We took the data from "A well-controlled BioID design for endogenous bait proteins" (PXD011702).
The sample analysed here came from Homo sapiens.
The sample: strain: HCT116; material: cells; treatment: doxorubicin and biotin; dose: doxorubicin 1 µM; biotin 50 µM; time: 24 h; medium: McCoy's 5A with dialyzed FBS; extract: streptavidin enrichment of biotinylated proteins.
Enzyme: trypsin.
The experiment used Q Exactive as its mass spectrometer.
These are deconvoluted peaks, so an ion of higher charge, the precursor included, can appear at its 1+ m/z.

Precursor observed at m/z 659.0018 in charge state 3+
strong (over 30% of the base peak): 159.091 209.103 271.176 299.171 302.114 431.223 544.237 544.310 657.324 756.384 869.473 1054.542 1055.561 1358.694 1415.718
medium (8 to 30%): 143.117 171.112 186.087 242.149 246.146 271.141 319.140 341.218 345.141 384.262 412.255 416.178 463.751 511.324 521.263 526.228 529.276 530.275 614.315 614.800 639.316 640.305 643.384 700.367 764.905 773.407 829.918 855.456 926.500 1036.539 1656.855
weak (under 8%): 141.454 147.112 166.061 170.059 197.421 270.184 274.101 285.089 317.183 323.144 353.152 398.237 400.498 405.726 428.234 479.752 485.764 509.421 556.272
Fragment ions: b13 (1415.718), imm W (159.091), b14-NH3(2+) (756.384), int(GLQ) (299.171), y2-NH3 (302.114), b12 (1358.694), b2 (209.103), y2 (319.140), int(LGLQ) (412.255), b15 (1656.855), b14(2+) (764.905), b11-NH3(2+) (614.800), b10-H2O(2+) (521.263), b10(2+) (530.275), b9(2+) (479.752), b3 (323.144)
Peptide call: AHNGSLQHLTWLGLQWN [99%]
PTMs: none
Chemical formula: C90H131N27O24
Calculated mass: 1973.9860 Da
Mass error: -1.2 ppm
Backbone bonds with an ion: 8 of 16
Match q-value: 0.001
Neutral mass: 1973.984 Da
Cleavage: one end was not made by the enzyme
Residues whose order the peaks leave open: A1-H2, G4-L9, W11-L12, W16-N17